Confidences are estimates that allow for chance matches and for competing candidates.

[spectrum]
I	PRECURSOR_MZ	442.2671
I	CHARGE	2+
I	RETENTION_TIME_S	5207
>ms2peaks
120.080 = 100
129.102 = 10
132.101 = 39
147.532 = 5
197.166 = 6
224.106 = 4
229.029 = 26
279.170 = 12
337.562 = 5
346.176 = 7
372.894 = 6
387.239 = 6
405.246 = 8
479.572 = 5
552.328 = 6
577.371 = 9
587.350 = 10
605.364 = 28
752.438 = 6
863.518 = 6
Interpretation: KLYSLFL, 0.95
Molecular formula: C45H70N8O10
Precursor error: -2.1 ppm
Intensity explained: 72%
Bonds covered: 3 of 6
Neutral mass: 882.520 Da
Order taken from the database: K1-Y3, S4-L5
Ion assignments: 120.080 is imm. F | 132.101 is y1+ | 279.170 is y2+ | 387.239 is b3-H2O+ | 405.246 is b3+ | 577.371 is a5+ | 587.350 is b5-H2O+ | 605.364 is b5+ | 752.438 is b6+

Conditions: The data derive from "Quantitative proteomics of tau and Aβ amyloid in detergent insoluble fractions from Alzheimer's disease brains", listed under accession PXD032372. Sample from Homo sapiens. Digestion enzyme: Lys-N. Acquisition details: instrument Orbitrap Eclipse, fragmentation HCD.